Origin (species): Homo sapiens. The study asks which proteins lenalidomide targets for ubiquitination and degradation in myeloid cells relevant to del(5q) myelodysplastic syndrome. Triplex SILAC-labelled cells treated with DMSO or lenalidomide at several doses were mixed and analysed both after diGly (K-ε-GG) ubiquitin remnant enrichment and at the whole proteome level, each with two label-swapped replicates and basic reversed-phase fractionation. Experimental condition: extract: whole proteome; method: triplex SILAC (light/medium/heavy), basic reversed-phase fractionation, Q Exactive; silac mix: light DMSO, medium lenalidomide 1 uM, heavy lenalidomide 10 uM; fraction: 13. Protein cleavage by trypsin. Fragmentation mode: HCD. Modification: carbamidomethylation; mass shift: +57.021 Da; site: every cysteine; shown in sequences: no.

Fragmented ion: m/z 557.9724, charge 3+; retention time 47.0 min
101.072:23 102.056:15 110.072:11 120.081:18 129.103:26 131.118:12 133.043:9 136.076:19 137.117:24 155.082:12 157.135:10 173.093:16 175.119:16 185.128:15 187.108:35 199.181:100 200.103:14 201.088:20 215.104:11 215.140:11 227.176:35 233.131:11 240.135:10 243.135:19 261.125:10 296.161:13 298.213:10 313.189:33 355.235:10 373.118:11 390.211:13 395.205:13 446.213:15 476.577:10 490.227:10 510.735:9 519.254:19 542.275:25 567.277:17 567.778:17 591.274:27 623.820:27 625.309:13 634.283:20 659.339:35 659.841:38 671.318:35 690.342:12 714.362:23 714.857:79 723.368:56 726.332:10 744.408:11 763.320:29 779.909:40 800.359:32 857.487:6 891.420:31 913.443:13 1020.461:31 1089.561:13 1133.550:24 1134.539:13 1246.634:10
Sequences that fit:
1. ILQALLEKEDESQR [0.99]
Modified residues: none; Molecular formula: C71H122N20O26; Monoisotopic mass: 1670.8839 Da; Matched intensity: 62%; Bonds covered: 12 of 13; Protein's organism: Homo sapiens; Neutral mass: 1670.895 Da; Order taken from the database: S12-Q13
Identified fragments:
101.072: Imm-Q
102.056: Imm-E
157.135: int. AL-CO
175.119: y1
185.128: int. AL
199.181: a2
200.103: int. QA
215.140: int. LE-CO
227.176: b2
243.135: int. LE
298.213: int. ALL
313.189: int. LQA
355.235: b3
390.211: y3
446.213: y7 2+
510.735: y8 2+
519.254: y4
567.277: y9 2+
567.778: y9 2+ 13C
623.820: y10 2+
634.283: y5
659.339: y11 2+
659.841: y11 2+ 13C
714.362: y12-H2O 2+
714.857: y12-NH3 2+
723.368: y12 2+
763.320: y6
779.909: y13 2+
891.420: y7
1020.461: y8
1133.550: y9
1246.634: y10
Probably co-isolated: EALEEFYGR/2 at m/z 557.27, with b2 201.088, y3 395.205, y4 542.275, y5 671.318, y6 800.359, y7 913.443